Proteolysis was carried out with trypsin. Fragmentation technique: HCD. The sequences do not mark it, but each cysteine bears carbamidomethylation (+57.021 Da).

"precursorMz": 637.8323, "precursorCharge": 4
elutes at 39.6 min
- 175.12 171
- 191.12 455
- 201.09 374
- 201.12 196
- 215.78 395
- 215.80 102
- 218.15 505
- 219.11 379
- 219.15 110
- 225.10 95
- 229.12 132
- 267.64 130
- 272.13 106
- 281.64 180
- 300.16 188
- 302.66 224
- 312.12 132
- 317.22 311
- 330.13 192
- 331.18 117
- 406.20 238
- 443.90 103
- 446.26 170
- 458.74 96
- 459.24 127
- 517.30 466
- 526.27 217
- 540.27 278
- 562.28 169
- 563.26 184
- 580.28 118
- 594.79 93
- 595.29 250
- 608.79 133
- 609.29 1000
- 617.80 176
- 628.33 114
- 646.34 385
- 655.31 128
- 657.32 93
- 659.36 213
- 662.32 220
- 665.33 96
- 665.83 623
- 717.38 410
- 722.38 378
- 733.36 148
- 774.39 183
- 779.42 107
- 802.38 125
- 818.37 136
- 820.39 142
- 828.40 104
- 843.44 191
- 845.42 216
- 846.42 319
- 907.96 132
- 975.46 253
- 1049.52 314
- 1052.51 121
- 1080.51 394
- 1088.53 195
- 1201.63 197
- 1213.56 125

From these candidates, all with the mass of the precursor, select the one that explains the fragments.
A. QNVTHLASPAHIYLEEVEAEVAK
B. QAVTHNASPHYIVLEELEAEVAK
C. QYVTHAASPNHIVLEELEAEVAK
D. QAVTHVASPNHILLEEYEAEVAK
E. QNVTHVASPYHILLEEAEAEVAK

Candidate E: QNVTHVASPYHILLEEAEAEVAK.

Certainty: near certain, 99%
Assigned peaks: y2+ at 218.15, y3+ at 317.22, y4+ at 446.26, y5+ at 517.30, y6+ at 646.34, y7+ at 717.38, y8+ at 846.42, y9+ at 975.46, y10+ at 1088.53, y11+ at 1201.63, b5+ at 580.28, b11++ at 617.80, y2-NH3+ at 201.12, y6-H2O+ at 628.33, b2-H2O+ at 225.10, b5-H2O+ at 562.28, b5-NH3+ at 563.26, b5-H2O++ at 281.64, b6-NH3+ at 662.32, b6-H2O++ at 331.18, b7-NH3+ at 733.36, b8-NH3+ at 820.39, b9-H2O++ at 458.74, b10-NH3+ at 1080.51, b10-H2O++ at 540.27, b11-H2O++ at 608.79, b11-NH3++ at 609.29, b12-H2O++ at 665.33, b12-NH3++ at 665.83, b13-NH3++ at 722.38, b15-NH3++ at 843.44, b16-NH3++ at 907.96, internal EA at 201.09, internal EV at 229.12, internal AEA at 272.13, internal AEV at 300.16, internal EEA-H2O at 312.12, internal EEA at 330.13